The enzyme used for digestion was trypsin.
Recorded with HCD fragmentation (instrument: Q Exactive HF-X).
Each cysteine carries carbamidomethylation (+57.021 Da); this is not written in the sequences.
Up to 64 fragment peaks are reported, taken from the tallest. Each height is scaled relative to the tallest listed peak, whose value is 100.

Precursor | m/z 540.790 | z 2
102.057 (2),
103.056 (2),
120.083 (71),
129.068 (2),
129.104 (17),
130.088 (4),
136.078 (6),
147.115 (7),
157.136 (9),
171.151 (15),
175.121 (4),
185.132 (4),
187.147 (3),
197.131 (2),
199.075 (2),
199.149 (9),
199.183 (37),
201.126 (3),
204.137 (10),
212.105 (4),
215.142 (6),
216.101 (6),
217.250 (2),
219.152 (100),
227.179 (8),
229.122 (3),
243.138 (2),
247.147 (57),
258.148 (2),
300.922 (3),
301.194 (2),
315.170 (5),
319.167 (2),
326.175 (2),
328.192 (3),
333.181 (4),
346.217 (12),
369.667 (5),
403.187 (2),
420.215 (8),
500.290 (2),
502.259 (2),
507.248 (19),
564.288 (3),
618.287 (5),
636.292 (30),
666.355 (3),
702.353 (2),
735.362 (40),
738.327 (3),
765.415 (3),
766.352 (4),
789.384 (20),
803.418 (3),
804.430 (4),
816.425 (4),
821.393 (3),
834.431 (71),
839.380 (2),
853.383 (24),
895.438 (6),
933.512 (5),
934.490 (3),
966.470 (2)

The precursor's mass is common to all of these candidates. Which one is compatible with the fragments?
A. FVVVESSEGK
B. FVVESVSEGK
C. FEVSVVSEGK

A; FVVVESSEGK.

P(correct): 99%
Assigned peaks: 102.06 -> immonium E, 120.08 -> immonium F, 129.10 -> y1-H2O, 130.09 -> y1-NH3, 147.12 -> y1, 201.13 -> int(VE-CO), 204.14 -> y2, 219.15 -> a2, 229.12 -> int(VE), 247.15 -> b2, 315.17 -> y3-H2O, 328.19 -> int(VVE), 333.18 -> y3, 346.22 -> b3, 403.19 -> y4-NH3, 420.22 -> y4, 507.25 -> y5, 618.29 -> y6-H2O, 636.29 -> y6, 735.36 -> y7, 816.43 -> y8-H2O, 834.43 -> y8